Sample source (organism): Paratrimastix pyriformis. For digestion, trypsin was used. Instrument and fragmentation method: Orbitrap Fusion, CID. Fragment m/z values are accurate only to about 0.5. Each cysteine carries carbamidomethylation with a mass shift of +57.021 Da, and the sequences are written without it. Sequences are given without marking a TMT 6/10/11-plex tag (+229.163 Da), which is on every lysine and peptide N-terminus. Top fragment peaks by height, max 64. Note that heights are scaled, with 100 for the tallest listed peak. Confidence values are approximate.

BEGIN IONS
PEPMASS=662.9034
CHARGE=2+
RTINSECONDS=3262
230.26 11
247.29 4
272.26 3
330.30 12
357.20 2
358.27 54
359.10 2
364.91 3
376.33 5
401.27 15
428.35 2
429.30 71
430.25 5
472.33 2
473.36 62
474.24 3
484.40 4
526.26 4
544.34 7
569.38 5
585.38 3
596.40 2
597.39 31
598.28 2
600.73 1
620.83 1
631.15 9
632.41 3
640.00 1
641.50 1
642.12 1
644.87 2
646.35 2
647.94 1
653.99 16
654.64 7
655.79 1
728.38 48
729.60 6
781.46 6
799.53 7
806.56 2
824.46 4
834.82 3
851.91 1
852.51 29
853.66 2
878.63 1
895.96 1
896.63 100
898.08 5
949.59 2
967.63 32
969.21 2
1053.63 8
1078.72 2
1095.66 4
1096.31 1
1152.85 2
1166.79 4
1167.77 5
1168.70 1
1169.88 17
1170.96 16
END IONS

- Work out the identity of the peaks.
  y1+ (376.33), y2+ (473.36), y3+ (544.34), y5+ (728.38), y5++ (364.91), y6+ (799.53), y7+ (896.63), y8+ (967.63), y8++ (484.40), b1+ (358.27), b2+ (429.30), b3+ (526.26), b4+ (597.39), b7+ (852.51), a1+ (330.30), a2+ (401.27), a4+ (569.38), parent-H2O++ (653.99), b1+ 13C (359.10), b2+ 13C (430.25), y2+ 13C (474.24), b4+ 13C (598.28), b7+ 13C (853.66)

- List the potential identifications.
  QAPAPSAPK, 99%

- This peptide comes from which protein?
  Uncharacterized protein (PAPYR_2668, A0ABQ8UU16), residues 8 to 16.

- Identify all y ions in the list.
  y1, y2, y3, y5, y6, y7 and y8.